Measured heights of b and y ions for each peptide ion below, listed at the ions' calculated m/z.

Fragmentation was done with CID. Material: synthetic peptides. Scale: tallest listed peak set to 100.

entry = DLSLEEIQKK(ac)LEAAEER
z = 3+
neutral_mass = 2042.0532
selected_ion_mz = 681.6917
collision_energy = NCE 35
| Peak m/z | relative abundance | assignment |
| :--- | :--- | :--- |
| 229.118 | 2 | b(2) |
| 304.162 | 10 | y(2) |
| 316.150 | 1 | b(3) |
| 352.664 | 1 | y(6)(2+) |
| 409.206 | 3 | y(7)(2+) |
| 429.234 | 1 | b(4) |
| 433.204 | 31 | y(3) |
| 494.259 | 1 | y(8)(2+) |
| 504.241 | 47 | y(4) |
| 528.782 | 2 | b(9)(2+) |
| 558.277 | 11 | b(5) |
| 575.278 | 57 | y(5) |
| 613.835 | 100 | b(10)(2+) |
| 622.336 | 6 | y(10)(2+) |
| 670.377 | 83 | b(11)(2+) |
| 687.320 | 3 | b(6) |
| 704.321 | 81 | y(6) |
| 734.898 | 61 | b(12)(2+) |
| 743.399 | 6 | y(12)(2+) |
| 770.417 | 66 | b(13)(2+) |
| 800.404 | 7 | b(7) |
| 805.935 | 39 | b(14)(2+) |
| 807.920 | 12 | y(13)(2+) |
| 817.405 | 20 | y(7) |
| 864.462 | 10 | y(14)(2+) |
| 870.457 | 17 | b(15)(2+) |
| 907.978 | 32 | y(15)(2+) |
| 928.462 | 6 | b(8) |
| 934.978 | 10 | b(16)(2+) |
| 987.511 | 3 | y(8) |
| 1056.557 | 2 | b(9) |
| 1226.663 | 8 | b(10) |
| 1339.747 | 3 | b(11) |

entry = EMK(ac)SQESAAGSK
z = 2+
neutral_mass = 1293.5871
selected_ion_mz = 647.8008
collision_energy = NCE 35
| Peak m/z | relative abundance | assignment |
| :--- | :--- | :--- |
| 234.145 | 4 | y(2) |
| 261.090 | 1 | b(2) |
| 291.166 | 28 | y(3) |
| 362.203 | 25 | y(4) |
| 431.196 | 12 | b(3) |
| 433.241 | 16 | y(5) |
| 467.203 | 1 | b(8)(2+) |
| 518.228 | 53 | b(4) |
| 520.273 | 39 | y(6) |
| 574.748 | 11 | b(11)(2+) |
| 583.280 | 4 | y(11)(2+) |
| 775.329 | 5 | b(6) |
| 777.374 | 30 | y(8) |
| 862.361 | 2 | b(7) |
| 864.406 | 100 | y(9) |
| 933.398 | 3 | b(8) |
| 1004.435 | 4 | b(9) |
| 1034.511 | 8 | y(10) |
| 1148.489 | 2 | b(11) |

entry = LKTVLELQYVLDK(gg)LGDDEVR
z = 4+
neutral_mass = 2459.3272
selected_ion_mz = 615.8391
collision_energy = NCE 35
| Peak m/z | relative abundance | assignment |
| :--- | :--- | :--- |
| 242.186 | 4 | b(2) |
| 274.187 | 3 | y(2) |
| 343.234 | 1 | b(3) |
| 345.656 | 1 | y(6)(2+) |
| 399.260 | 4 | b(7)(2+) |
| 402.198 | 2 | y(7)(2+) |
| 403.230 | 2 | y(3) |
| 425.218 | 1 | y(10)(3+) |
| 442.302 | 3 | b(4) |
| 512.595 | 9 | y(12)(3+) |
| 518.257 | 5 | y(4) |
| 523.267 | 7 | y(8)(2+) |
| 553.322 | 1 | b(13)(3+) |
| 555.386 | 11 | b(5) |
| 580.781 | 24 | y(9)(2+) |
| 591.017 | 1 | b(14)(3+) |
| 592.976 | 4 | y(14)(3+) |
| 594.355 | 5 | b(10)(2+) |
| 633.284 | 6 | y(5) |
| 635.990 | 1 | y(15)(3+) |
| 637.323 | 62 | y(10)(2+) |
| 648.366 | 1 | b(16)(3+) |
| 650.897 | 2 | b(11)(2+) |
| 673.685 | 7 | y(16)(3+) |
| 684.429 | 14 | b(6) |
| 686.857 | 52 | y(11)(2+) |
| 690.305 | 20 | y(6) |
| 708.411 | 2 | b(12)(2+) |
| 740.390 | 4 | y(18)(3+) |
| 768.389 | 100 | y(12)(2+) |
| 783.088 | 1 | y(19)(3+) |
| 797.513 | 7 | b(7) |
| 803.389 | 4 | y(7) |
| 829.480 | 4 | b(13)(2+) |
| 832.418 | 18 | y(13)(2+) |
| 886.022 | 5 | b(14)(2+) |
| 888.960 | 2 | y(14)(2+) |
| 914.533 | 1 | b(15)(2+) |
| 925.572 | 6 | b(8) |
| 1059.557 | 1 | y(17)(2+) |
| 1088.635 | 2 | b(9) |

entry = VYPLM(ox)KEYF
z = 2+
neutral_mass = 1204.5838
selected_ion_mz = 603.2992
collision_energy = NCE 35
| Peak m/z | relative abundance | assignment |
| :--- | :--- | :--- |
| 263.139 | 8 | b(2) |
| 329.150 | 3 | y(2) |
| 472.233 | 100 | y(7)(2+) |
| 520.760 | 11 | b(8)(2+) |
| 553.765 | 4 | y(8)(2+) |
| 586.287 | 1 | y(4) |
| 733.323 | 2 | y(5) |
| 846.407 | 1 | y(6) |
| 877.449 | 4 | b(7) |
| 943.459 | 33 | y(7) |
| 1040.512 | 5 | b(8) |

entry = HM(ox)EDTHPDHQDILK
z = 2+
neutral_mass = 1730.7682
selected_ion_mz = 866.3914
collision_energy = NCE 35
| Peak m/z | relative abundance | assignment |
| :--- | :--- | :--- |
| 285.102 | 4 | b(2) |
| 373.281 | 14 | y(3) |
| 488.308 | 14 | y(4) |
| 529.171 | 39 | b(4) |
| 616.366 | 7 | y(5) |
| 630.219 | 14 | b(5) |
| 680.255 | 82 | b(11)(2+) |
| 724.344 | 7 | y(12)(2+) |
| 736.797 | 43 | b(12)(2+) |
| 753.425 | 100 | y(6) |
| 767.278 | 50 | b(6) |
| 793.339 | 75 | b(13)(2+) |
| 797.862 | 36 | y(13)(2+) |
| 965.505 | 100 | y(8) |
| 979.357 | 79 | b(8) |
| 1102.564 | 18 | y(9) |
| 1116.416 | 7 | b(9) |
| 1203.612 | 61 | y(10) |
| 1244.475 | 11 | b(10) |
| 1318.639 | 11 | y(11) |
| 1359.502 | 11 | b(11) |
| 1447.681 | 11 | y(12) |
| 1472.586 | 7 | b(12) |

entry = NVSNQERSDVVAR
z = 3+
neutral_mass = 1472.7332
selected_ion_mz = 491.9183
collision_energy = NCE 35
| Peak m/z | relative abundance | assignment |
| :--- | :--- | :--- |
| 214.119 | 6 | b(2) |
| 466.251 | 1 | y(8)(2+) |
| 587.302 | 3 | y(10)(2+) |
| 630.818 | 100 | y(11)(2+) |

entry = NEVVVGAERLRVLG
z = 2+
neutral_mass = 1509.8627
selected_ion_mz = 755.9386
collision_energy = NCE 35
| Peak m/z | relative abundance | assignment |
| :--- | :--- | :--- |
| 244.093 | 16 | b(2) |
| 343.161 | 46 | b(3) |
| 442.230 | 18 | b(4) |
| 444.293 | 6 | y(4) |
| 457.283 | 2 | y(8)(2+) |
| 485.793 | 6 | y(9)(2+) |
| 535.327 | 4 | y(10)(2+) |
| 541.298 | 3 | b(5) |
| 557.377 | 12 | y(5) |
| 584.862 | 8 | y(11)(2+) |
| 598.320 | 6 | b(6) |
| 612.346 | 52 | b(11)(2+) |
| 634.396 | 100 | y(12)(2+) |
| 661.881 | 18 | b(12)(2+) |
| 669.357 | 9 | b(7) |
| 698.917 | 6 | y(13)(2+) |
| 713.478 | 30 | y(6) |
| 718.423 | 38 | b(13)(2+) |
| 798.399 | 2 | b(8) |
| 842.521 | 2 | y(7) |
| 913.558 | 3 | y(8) |
| 954.500 | 33 | b(9) |
| 970.579 | 14 | y(9) |
| 1067.584 | 5 | b(10) |
| 1069.648 | 9 | y(10) |
| 1168.716 | 6 | y(11) |
| 1267.784 | 1 | y(12) |

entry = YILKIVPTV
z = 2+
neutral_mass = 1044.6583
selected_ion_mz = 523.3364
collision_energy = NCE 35
| Peak m/z | relative abundance | assignment |
| :--- | :--- | :--- |
| 219.134 | 3 | y(2) |
| 277.155 | 20 | b(2) |
| 316.187 | 81 | y(3) |
| 390.239 | 4 | b(3) |
| 414.273 | 2 | b(7)(2+) |
| 415.255 | 10 | y(4) |
| 441.805 | 2 | y(8)(2+) |
| 464.797 | 22 | b(8)(2+) |
| 631.418 | 8 | b(5) |
| 656.434 | 6 | y(6) |
| 730.486 | 100 | b(6) |
| 769.518 | 48 | y(7) |
| 827.539 | 3 | b(7) |
| 928.587 | 14 | b(8) |

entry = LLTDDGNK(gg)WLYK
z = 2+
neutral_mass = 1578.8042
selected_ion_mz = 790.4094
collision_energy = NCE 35
| Peak m/z | relative abundance | assignment |
| :--- | :--- | :--- |
| 227.175 | 1 | b(2) |
| 310.176 | 18 | y(2) |
| 328.223 | 3 | b(3) |
| 423.260 | 14 | y(3) |
| 443.250 | 3 | b(4) |
| 511.775 | 4 | y(7)(2+) |
| 558.277 | 10 | b(5) |
| 569.288 | 11 | y(8)(2+) |
| 609.340 | 28 | y(4) |
| 626.801 | 7 | y(9)(2+) |
| 677.325 | 100 | y(10)(2+) |
| 717.357 | 1 | b(11)(2+) |
| 729.341 | 4 | b(7) |
| 733.867 | 31 | y(11)(2+) |
| 851.477 | 12 | y(5) |
| 965.520 | 6 | y(6) |
| 971.479 | 14 | b(8) |
| 1022.542 | 32 | y(7) |
| 1137.569 | 18 | y(8) |
| 1157.559 | 10 | b(9) |
| 1252.596 | 17 | y(9) |
| 1270.643 | 14 | b(10) |
| 1353.643 | 22 | y(10) |
| 1433.706 | 12 | b(11) |

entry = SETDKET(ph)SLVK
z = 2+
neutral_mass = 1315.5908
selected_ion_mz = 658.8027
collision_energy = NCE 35
| Peak m/z | relative abundance | assignment |
| :--- | :--- | :--- |
| 217.082 | 21 | b(2) |
| 246.181 | 18 | y(2) |
| 314.159 | 2 | y(5)(2+) |
| 318.130 | 7 | b(3) |
| 345.651 | 5 | b(6)(2+) |
| 359.265 | 14 | y(3) |
| 378.681 | 3 | y(6)(2+) |
| 433.157 | 23 | b(4) |
| 442.728 | 10 | y(7)(2+) |
| 446.297 | 84 | y(4) |
| 479.674 | 4 | b(8)(2+) |
| 500.242 | 7 | y(8)(2+) |
| 536.216 | 3 | b(9)(2+) |
| 550.765 | 100 | y(9)(2+) |
| 561.251 | 13 | b(5) |
| 585.750 | 6 | b(10)(2+) |
| 615.287 | 13 | y(10)(2+) |
| 627.311 | 27 | y(5) |
| 690.294 | 21 | b(6) |
| 756.354 | 28 | y(6) |
| 871.308 | 13 | b(7) |
| 884.449 | 30 | y(7) |
| 958.340 | 4 | b(8) |
| 999.476 | 12 | y(8) |
| 1071.424 | 22 | b(9) |
| 1100.523 | 22 | y(9) |
| 1170.493 | 33 | b(10) |

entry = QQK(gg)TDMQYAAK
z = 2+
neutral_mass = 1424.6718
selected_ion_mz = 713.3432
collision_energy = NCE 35
| Peak m/z | relative abundance | assignment |
| :--- | :--- | :--- |
| 218.150 | 18 | y(2) |
| 257.124 | 5 | b(2) |
| 289.187 | 32 | y(3) |
| 452.250 | 58 | y(4) |
| 464.216 | 3 | y(8)(2+) |
| 499.262 | 12 | b(3) |
| 569.253 | 1 | b(8)(2+) |
| 580.309 | 28 | y(5) |
| 585.285 | 88 | y(9)(2+) |
| 600.310 | 8 | b(4) |
| 604.772 | 4 | b(9)(2+) |
| 640.290 | 15 | b(10)(2+) |
| 649.314 | 16 | y(10)(2+) |
| 711.349 | 2 | y(6) |
| 826.376 | 65 | y(7) |
| 846.377 | 3 | b(6) |
| 927.424 | 100 | y(8) |
| 974.436 | 5 | b(7) |
| 1137.499 | 5 | b(8) |
| 1169.562 | 21 | y(9) |
| 1208.536 | 5 | b(9) |
| 1279.574 | 9 | b(10) |